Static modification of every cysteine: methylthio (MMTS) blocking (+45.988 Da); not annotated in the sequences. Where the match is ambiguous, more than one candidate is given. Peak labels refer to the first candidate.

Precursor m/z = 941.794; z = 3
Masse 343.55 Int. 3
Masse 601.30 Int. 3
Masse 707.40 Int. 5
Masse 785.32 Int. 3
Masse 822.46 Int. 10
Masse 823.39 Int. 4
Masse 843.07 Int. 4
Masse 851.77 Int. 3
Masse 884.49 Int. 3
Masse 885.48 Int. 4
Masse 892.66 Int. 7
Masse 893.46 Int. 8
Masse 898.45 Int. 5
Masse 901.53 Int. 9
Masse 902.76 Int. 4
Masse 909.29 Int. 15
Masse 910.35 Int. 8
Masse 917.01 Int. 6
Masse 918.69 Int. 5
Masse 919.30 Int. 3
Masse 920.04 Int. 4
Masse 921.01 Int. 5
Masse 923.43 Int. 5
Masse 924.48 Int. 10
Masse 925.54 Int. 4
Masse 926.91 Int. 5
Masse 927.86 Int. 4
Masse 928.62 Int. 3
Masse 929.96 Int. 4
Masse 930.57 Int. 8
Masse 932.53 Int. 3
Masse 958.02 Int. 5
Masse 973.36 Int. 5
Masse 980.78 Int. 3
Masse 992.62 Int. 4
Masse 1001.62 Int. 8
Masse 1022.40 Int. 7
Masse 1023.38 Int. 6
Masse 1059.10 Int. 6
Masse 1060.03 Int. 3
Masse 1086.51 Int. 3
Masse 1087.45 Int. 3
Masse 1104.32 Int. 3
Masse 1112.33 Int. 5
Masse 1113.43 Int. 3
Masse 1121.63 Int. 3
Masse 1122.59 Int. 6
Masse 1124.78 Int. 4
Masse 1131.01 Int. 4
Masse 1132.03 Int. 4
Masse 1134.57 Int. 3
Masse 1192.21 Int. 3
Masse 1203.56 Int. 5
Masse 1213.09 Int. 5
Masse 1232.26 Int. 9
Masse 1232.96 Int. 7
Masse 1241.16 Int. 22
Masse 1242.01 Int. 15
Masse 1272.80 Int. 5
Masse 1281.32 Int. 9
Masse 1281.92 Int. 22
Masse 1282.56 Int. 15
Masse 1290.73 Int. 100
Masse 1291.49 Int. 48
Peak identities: 707.40 -> y7 | 822.46 -> y8 +D | 909.29 -> y9 +S | 1022.40 -> y10 +L | 1121.63 -> y11 +V | 921.01 -> y17^2 | 851.77 -> b15^2 | 901.53 -> b16^2 +V | 958.02 -> b17^2 +L | 1001.62 -> b18^2 +S | 1059.10 -> b19^2 +D | 1087.45 -> b20^2 +G | 1131.01 -> b21^2 +S | 1241.16 -> b23^2 +YG | 1290.73 -> b24^2 +V | 1232.26 -> b23-H2O^2 | 1281.32 -> b24-H2O^2 or b11-NH3 | 823.39 -> y8 iso1 | 910.35 -> y9 iso1
Best match: DIWQGTKPGEWVSM(+15.99)AVLSDGSYGVPK (0.98)
PTMs: oxidation on M14; Formula: C127H191N31O40S; Matched intensity: 45%; Cleavages seen: 10 of 25; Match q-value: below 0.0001; Protein match: Malate dehydrogenase (BEMITA_LOCUS5247, A0A7S5HG12); Location: 256-281; Organism: Bemisia tabaci; Precursor neutral mass: 2822.360 Da; Order not shown by the fragments: D1-G9, E10-A15, Y22-G23, P25-K26

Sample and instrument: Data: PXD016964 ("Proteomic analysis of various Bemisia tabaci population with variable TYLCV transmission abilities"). Source organism: Bemisia tabaci. The sample: material: whole adult insects; medium: cotton seedlings. The sample was digested using trypsin. Tandem mass spectra were obtained on LTQ Orbitrap Velos. Low-resolution MS/MS; allow 0.5 m/z on fragment masses.